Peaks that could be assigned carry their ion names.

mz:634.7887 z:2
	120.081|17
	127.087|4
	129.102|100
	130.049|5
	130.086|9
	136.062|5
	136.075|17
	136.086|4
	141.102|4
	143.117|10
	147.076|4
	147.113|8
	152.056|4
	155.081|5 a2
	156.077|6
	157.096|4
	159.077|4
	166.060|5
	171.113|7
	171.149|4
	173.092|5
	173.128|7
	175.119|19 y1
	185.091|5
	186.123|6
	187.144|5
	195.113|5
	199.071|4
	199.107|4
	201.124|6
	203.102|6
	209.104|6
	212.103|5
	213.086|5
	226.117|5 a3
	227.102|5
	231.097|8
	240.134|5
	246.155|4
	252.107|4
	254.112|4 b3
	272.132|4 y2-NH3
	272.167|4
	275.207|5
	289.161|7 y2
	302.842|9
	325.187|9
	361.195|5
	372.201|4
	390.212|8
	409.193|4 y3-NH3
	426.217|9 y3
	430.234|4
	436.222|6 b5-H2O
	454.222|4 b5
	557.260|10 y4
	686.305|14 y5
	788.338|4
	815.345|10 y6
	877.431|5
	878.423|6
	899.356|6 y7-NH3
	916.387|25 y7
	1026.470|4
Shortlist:
1. [-17.0265]-QAAVTEEMHNR	secure
Mods: cyclisation to pyroglutamate on the N-terminus
Molecular formula: C51H81N17O19S
Error: +1.0 ppm
Explained intensity: 26%
Precursor neutral mass: 1267.563 Da
Residues whose order the peaks leave open: Q1-A3

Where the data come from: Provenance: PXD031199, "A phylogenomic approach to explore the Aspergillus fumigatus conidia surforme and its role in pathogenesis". Recorded for this sample: material: conidial surface peptides (trypsin shaving); medium: potato dextrose agar. The enzyme used for digestion was trypsin. MS instrument: Q Exactive HF.